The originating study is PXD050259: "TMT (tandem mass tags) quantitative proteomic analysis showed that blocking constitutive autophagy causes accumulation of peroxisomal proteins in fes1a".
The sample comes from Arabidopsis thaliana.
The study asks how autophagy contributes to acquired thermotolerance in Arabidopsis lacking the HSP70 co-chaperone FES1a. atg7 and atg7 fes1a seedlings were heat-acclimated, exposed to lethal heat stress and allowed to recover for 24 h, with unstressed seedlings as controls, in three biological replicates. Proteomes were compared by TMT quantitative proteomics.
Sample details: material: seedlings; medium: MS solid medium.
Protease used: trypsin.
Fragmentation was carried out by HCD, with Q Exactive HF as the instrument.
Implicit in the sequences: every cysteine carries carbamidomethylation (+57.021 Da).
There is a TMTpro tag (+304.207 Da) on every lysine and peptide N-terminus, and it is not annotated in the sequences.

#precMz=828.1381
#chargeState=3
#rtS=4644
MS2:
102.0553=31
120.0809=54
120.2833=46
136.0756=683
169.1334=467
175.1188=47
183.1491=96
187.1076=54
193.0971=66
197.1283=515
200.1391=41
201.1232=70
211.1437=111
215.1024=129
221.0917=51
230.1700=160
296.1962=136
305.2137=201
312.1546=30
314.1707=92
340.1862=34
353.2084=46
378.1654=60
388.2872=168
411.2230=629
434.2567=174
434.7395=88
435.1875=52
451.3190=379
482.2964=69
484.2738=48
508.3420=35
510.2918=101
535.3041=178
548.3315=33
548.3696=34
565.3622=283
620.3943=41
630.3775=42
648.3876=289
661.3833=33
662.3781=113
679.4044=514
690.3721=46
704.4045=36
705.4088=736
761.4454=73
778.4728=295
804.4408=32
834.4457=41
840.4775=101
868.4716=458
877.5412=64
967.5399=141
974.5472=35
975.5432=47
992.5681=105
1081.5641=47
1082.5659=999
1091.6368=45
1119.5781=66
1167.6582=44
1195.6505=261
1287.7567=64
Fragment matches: [(451.3190, "y1 +K"), (565.3622, "y2 +N"), (679.4044, "y3 +N"), (778.4728, "y4 +V"), (877.5412, "y5 +V"), (992.5681, "y6 +D"), (1091.6368, "y7 +V"), (1287.7567, "y9 +PV"), (974.5472, "y15 2+"), (434.2567, "b1 +E"), (535.3041, "b2 +T"), (648.3876, "b3 +L"), (705.4088, "b4 +G"), (868.4716, "b5 +Y"), (967.5399, "b6 +V"), (1082.5659, "b7 +D"), (1195.6505, "b8 +I"), (548.3315, "y2-NH3"), (662.3781, "y3-NH3"), (761.4454, "y4-NH3"), (975.5432, "y6-NH3"), (630.3775, "b3-H2O"), (620.3943, "a3"), (840.4775, "a5"), (1167.6582, "a8"), (169.1334, "internal PV-CO"), (183.1491, "internal IP-CO"), (187.1076, "internal VD-CO"), (193.0971, "internal GY-CO"), (197.1283, "internal PV"), (211.1437, "internal IP"), (215.1024, "internal VD"), (221.0917, "internal GY"), (296.1962, "internal PVV"), (314.1707, "internal VVD"), (378.1654, "internal YVD"), (411.2230, "internal PVVD"), (435.1875, "internal GYVD"), (510.2918, "internal PVVDV"), (102.0553, "immonium E"), (136.0756, "immonium Y"), (305.2137, "whole tag")]
Likeliest peptide: ETLGYVDIPVVDVVNNK - 99%
Calculated monoisotopic mass: 2481.3976 Da | Intensity explained: 88% | Neutral mass: 2481.392 Da | Order not fixed by the main ion series: P9-V10